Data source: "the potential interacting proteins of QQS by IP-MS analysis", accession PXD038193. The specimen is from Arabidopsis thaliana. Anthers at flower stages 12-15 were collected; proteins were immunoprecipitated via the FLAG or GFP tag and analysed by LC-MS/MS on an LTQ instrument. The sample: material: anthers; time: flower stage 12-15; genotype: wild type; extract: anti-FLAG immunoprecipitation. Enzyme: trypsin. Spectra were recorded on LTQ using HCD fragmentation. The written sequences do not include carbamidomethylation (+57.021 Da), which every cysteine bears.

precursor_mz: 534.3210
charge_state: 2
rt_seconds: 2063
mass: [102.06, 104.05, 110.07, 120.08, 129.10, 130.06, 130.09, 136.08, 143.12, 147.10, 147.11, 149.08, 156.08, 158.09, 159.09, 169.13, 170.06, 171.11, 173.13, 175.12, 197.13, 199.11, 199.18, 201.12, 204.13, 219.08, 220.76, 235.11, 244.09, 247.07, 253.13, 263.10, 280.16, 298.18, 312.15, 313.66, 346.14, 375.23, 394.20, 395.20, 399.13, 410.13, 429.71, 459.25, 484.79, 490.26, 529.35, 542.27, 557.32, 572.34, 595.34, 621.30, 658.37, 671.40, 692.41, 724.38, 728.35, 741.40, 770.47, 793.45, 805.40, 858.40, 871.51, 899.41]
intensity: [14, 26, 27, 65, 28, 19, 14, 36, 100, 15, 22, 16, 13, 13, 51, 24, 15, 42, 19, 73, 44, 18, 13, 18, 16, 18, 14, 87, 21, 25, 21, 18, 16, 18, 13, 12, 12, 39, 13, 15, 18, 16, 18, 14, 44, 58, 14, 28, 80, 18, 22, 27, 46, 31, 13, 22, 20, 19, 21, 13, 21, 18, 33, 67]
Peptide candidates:
1. VPTVVLHFR, probability 0.99
Error: -1.2 ppm; Share of listed intensity explained: 24%; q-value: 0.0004
Annotation: Imm-H at 110.07, Imm-F at 120.08, y1-NH3 at 158.09, a2 at 169.13, y1 at 175.12, b2 at 197.13, b3-H2O at 280.16, b3 at 298.18, y3 at 459.25, y8^2+ at 484.79, y5 at 671.40, y6 at 770.47, y7 at 871.51
Further peaks fit a co-eluting peptide: DFM[Oxidation]TPVWR (2+, m/z 534.25): b2 at 263.10, b3 at 410.13, y4 at 557.32, y5 at 658.37, y6 at 805.40